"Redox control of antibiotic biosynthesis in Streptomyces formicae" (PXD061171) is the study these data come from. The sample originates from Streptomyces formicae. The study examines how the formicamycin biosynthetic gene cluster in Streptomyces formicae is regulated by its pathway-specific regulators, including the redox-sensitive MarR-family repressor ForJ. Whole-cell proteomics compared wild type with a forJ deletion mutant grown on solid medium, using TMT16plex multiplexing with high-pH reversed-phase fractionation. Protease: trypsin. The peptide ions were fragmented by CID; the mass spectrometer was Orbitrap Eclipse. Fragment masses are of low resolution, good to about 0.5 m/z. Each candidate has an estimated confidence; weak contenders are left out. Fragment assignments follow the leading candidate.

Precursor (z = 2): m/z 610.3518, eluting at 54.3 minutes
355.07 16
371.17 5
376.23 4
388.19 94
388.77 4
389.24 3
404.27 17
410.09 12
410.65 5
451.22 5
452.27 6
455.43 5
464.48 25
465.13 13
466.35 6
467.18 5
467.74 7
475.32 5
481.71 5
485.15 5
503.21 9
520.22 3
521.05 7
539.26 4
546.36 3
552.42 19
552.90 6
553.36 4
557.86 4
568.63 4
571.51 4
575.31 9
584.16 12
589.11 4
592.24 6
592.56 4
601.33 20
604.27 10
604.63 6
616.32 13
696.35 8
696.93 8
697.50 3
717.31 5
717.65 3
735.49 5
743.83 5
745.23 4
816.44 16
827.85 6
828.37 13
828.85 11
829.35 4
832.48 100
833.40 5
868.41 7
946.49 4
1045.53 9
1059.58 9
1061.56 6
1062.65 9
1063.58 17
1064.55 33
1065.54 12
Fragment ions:
  388.19 y_4
  503.21 y_5 +D
  616.32 y_6 +L
  816.44 y_8 +AE
  404.27 b_1 +(tmtpro)-V
  475.32 b_2 +A
  604.27 b_3 +E
  832.48 b_5 +LD
  946.49 b_7 +GG
  1045.53 b_8 +V
  371.17 y_4-NH3
  485.15 y_5-H2O
  376.23 a_1
  601.33 p-H2O++
  833.40 b_5 M+1
Rank 1: (tmtpro)-VAELDGGVR
Confidence in the match: 99%
Modifications: a TMTpro tag on the N-terminus | Precursor error: -0.2 ppm | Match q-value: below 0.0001 | Protein match: Methyltransferase domain-containing protein (KY5_1944c, A0A291Q5S7) | Residues: 83-91 | Taxon: Streptomyces formicae | Neutral mass: 1218.689 Da | Stretches of unproven order: none